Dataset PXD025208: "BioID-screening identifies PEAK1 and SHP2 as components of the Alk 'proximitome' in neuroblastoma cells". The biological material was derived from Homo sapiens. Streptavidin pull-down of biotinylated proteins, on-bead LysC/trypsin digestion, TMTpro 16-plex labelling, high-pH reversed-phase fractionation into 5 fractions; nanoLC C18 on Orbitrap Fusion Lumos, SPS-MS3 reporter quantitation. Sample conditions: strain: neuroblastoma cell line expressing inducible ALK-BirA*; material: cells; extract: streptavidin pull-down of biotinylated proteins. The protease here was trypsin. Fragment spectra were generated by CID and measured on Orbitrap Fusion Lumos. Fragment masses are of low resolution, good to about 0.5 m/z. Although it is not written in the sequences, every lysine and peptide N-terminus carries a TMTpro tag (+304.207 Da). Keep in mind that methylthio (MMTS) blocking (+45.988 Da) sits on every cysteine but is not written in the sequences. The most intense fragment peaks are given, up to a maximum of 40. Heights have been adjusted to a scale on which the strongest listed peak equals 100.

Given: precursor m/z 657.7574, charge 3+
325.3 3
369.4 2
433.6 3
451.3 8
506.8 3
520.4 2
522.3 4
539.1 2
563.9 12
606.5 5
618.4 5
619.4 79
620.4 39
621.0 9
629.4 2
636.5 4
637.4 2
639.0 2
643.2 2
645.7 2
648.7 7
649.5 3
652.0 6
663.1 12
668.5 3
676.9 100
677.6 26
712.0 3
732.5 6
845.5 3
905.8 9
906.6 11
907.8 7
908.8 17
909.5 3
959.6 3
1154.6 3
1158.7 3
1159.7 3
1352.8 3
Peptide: KQFNLIPAK [near certain]
Chemical formula: C74[13C]21H158N16[15N]6O21; Calculated mass: 1970.2499 Da; Mass error: +0.3 ppm; Bond coverage: 7 of 8; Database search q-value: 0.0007; Protein: Calmodulin-regulated spectrin-associated protein 1 (CAMSAP1, Q5T5Y3); Taxon: Homo sapiens; Observed mass: 1970.250 Da
Ions assigned:
| m/z | ion |
|---|---|
| 369.4 | b1^2+ |
| 451.3 | y1 |
| 506.8 | b3^2+ |
| 522.3 | y2 |
| 563.9 | b4^2+ |
| 619.4 | y3 |
| 676.9 | b6^2+ |
| 732.5 | y4 |
| 845.5 | y5 |
| 959.6 | y6 |
| 1352.8 | b6 |